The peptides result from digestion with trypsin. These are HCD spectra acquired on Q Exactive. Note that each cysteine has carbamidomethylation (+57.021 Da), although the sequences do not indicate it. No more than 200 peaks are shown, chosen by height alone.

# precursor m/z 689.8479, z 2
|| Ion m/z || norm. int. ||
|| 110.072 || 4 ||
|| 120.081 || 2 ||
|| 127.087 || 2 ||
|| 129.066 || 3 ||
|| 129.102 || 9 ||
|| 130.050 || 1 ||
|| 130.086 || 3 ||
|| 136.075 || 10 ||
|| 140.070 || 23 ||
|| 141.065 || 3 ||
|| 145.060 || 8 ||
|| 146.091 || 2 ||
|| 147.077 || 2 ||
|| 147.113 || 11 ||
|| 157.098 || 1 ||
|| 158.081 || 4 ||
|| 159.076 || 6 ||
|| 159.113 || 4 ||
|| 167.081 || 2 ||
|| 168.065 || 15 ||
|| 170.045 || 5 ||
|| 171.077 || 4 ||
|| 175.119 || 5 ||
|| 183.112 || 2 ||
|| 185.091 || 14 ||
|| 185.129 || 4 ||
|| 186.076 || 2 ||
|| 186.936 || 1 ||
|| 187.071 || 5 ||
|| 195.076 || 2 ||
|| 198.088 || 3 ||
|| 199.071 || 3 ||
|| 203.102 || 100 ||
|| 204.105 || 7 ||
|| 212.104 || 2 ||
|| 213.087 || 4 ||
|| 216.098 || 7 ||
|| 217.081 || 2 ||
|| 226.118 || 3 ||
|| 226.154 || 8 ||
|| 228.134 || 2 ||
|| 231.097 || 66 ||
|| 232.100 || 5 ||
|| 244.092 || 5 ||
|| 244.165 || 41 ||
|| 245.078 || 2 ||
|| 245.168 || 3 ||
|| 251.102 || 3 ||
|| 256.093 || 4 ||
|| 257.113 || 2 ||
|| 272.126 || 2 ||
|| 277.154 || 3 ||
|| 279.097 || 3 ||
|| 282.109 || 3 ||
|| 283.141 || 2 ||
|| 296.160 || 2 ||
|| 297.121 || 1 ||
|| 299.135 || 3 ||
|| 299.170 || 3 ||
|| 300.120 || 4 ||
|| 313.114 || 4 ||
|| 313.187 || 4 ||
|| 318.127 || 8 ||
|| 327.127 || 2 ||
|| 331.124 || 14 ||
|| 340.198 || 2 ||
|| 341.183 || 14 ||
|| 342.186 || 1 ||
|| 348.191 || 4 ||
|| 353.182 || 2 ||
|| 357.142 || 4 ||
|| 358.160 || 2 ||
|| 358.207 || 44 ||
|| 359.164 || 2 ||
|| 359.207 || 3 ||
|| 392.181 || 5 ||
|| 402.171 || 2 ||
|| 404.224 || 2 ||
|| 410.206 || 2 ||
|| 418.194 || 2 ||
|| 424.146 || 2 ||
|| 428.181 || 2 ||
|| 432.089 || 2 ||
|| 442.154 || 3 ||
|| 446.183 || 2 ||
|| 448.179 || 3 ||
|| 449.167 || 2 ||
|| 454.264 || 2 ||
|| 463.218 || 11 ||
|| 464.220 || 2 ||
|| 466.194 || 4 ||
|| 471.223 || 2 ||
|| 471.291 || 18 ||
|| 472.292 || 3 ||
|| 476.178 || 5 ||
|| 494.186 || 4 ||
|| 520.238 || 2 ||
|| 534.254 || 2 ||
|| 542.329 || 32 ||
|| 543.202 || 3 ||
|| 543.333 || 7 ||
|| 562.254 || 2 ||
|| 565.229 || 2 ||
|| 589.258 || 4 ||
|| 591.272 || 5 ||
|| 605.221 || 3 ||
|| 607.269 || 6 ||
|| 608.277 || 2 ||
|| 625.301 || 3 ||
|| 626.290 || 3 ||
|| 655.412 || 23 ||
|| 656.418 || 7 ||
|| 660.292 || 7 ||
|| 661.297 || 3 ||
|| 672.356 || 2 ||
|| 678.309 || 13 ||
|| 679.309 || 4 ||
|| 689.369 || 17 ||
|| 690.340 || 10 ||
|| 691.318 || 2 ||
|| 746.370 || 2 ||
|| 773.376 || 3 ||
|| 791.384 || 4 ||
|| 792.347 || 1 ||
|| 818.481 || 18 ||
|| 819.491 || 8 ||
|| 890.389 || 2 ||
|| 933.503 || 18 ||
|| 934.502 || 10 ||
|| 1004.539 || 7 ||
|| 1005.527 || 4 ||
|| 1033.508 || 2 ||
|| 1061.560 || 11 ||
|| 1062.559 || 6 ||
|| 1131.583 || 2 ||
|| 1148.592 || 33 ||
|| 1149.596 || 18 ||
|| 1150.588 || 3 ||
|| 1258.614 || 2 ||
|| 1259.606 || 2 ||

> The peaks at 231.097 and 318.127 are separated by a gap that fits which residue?
Measured gap 87.030 versus residue mass 87.032: a match to serine (S).

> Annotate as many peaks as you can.
129.07 int GA, 129.10 y1-H2O, 130.09 y1-NH3, 136.08 immonium Y, 145.06 int SG, 147.11 y1, 159.08 int AD-CO, 185.13 int LA, 187.07 int AD, 198.09 int SGA-H2O, 199.07 int ES-H2O, 203.10 a2, 204.11 a2 13C, 212.10 int NP, 213.09 b2-H2O, 216.10 int SGA, 217.08 int ES, 226.15 y2-H2O, 228.13 int IN, 231.10 b2, 232.10 b2 13C, 244.09 int GAD, 244.17 y2, 245.17 y2 13C, 251.10 int DY-CO, 277.15 int YL, 279.10 int DY, 299.17 int AIN, 300.12 b3-H2O, 318.13 b3, 331.12 int SGAD, 340.20 y3-H2O, 341.18 y3-NH3, 342.19 y3-NH3 13C, 348.19 int YLA, 357.14 b4-H2O, 358.21 y3, 359.21 y3 13C, 392.18 int DYL, 418.19 a5, 428.18 b5-H2O, 446.18 b5, 454.26 y4-NH3, 463.22 int ADYL, 464.22 int ADYL 13C, 471.29 y4, 472.29 y4 13C, 542.33 y5, 543.20 b6-H2O, 543.33 y5 13C, 655.41 y6, 656.42 y6 13C, 818.48 y7, 819.49 y7 13C, 890.39 b9-H2O, 933.50 y8, 934.50 y8 13C, 1004.54 y9, 1061.56 y10, 1062.56 y10 13C, 1148.59 y11, 1149.60 y11 13C

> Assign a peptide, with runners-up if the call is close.
TESGADYLAINPK - 99%

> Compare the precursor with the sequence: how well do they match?
Calculated m/z 689.8461 implies an error of +2.6 ppm.

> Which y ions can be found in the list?
y1, y2, y3, y4, y5, y6, y7, y8, y9, y10 and y11.

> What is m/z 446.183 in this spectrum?
m/z 446.183: b5, the first 5 residues (TESGA), charge 1+.

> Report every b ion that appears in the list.
b2, b3 and b5.